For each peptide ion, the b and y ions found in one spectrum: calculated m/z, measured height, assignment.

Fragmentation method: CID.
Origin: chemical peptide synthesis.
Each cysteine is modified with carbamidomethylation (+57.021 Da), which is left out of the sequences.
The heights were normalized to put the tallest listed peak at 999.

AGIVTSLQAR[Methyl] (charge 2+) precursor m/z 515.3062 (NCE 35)
189.13	100	y1
242.15	310	b3
260.17	150	y2
294.68	10	y5++
341.22	380	b4
345.20	20	y6++
388.23	370	y3
394.73	50	y7++
442.27	280	b5
451.28	150	y8++
479.79	90	y9++
501.31	360	y4
529.30	100	b6
588.35	569	y5
642.38	130	b7
689.39	999	y6
770.44	110	b8
788.46	440	y7
841.48	110	b9

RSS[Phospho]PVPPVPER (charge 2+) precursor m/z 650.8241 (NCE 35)
244.14	50	b2
304.16	10	y2
401.21	509	y3
411.14	30	b3
450.72	30	b8++
500.28	20	y4
508.19	20	b4
563.77	20	b10++
572.77	20	y10++
597.34	60	y5
607.26	799	b5
694.39	999	y6
704.31	20	b6
793.46	30	y7
801.37	10	b7
890.51	260	y8
900.43	400	b8
1057.51	10	y9
1126.53	130	b10
1144.54	30	y10

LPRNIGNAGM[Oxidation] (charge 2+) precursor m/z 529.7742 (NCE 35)
166.05	304	y1
211.14	29	b2
223.07	507	y2
294.11	376	y3
367.25	101	b3
408.15	130	y4
418.74	101	b8++
424.71	58	y8++
447.25	145	b9++
465.18	507	y5
473.23	840	y9++
481.29	188	b4
578.26	87	y6
594.37	637	b5
651.39	217	b6
692.30	87	y7
765.44	565	b7
836.47	999	b8
848.40	116	y8
893.50	695	b9
945.46	58	y9

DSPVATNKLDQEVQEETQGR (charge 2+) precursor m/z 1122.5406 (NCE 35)
360.20	20	y3
461.25	110	y4
470.22	10	b5
571.27	30	b6
590.29	110	y5
649.81	20	b12++
659.80	20	y11++
685.32	20	b7
716.34	10	y12++
719.33	90	y6
780.39	30	y13++
813.41	30	b8
837.41	50	y14++
847.39	220	y7
887.93	100	y15++
892.42	40	b16++
923.45	180	y16++
926.49	170	b9
946.46	240	y8
972.98	30	y17++
1006.97	10	b18++
1021.51	280	y18++
1035.48	50	b19++
1041.52	320	b10
1065.03	999	y19++
1075.50	190	y9
1169.58	70	b11
1203.56	480	y10
1298.62	50	b12
1318.59	390	y11
1397.69	30	b13
1431.67	340	y12
1525.75	20	b14
1559.77	80	y13
1654.79	30	b15
1673.81	90	y14
1774.86	80	y15
1783.83	20	b16
1845.89	50	y16
1884.88	20	b17

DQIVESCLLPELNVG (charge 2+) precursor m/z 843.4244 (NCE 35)
357.18	20	b3
456.25	30	b4
585.29	60	b5
628.33	939	y6
672.32	20	b6
741.41	130	y7
832.35	20	b7
945.43	100	b8
1014.53	30	y9
1058.52	999	b9
1101.56	70	y10
1155.57	20	b10
1230.60	50	y11
1284.61	20	b11
1329.67	10	y12
1397.70	30	b12

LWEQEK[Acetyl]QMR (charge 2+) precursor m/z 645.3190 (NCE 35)
300.17	480	b2
306.16	160	y2
428.71	10	b6++
429.21	150	b3
431.22	20	y6++
434.22	300	y3
495.74	60	y7++
557.27	80	b4
558.26	30	b8++
588.78	320	y8++
604.32	310	y4
686.31	110	b5
733.37	260	y5
856.42	120	b6
861.42	470	y6
984.48	80	b7
990.47	999	y7
1115.52	130	b8

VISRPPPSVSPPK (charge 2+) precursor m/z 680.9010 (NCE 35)
213.16	30	b2
244.17	130	y2
325.70	10	b6++
341.22	529	y3
428.25	170	y4
453.26	40	y9++
456.29	310	b4
510.80	10	b10++
527.32	20	y5
531.31	20	y10++
553.35	10	b5
559.32	50	b11++
574.82	90	y11++
607.85	60	b12++
614.35	20	y6
631.37	30	y12++
650.40	40	b6
711.40	20	y7
808.46	30	y8
834.48	50	b8
905.51	509	y9
933.55	290	b9
1020.58	999	b10
1117.64	10	b11
1148.64	30	y11
1214.69	10	b12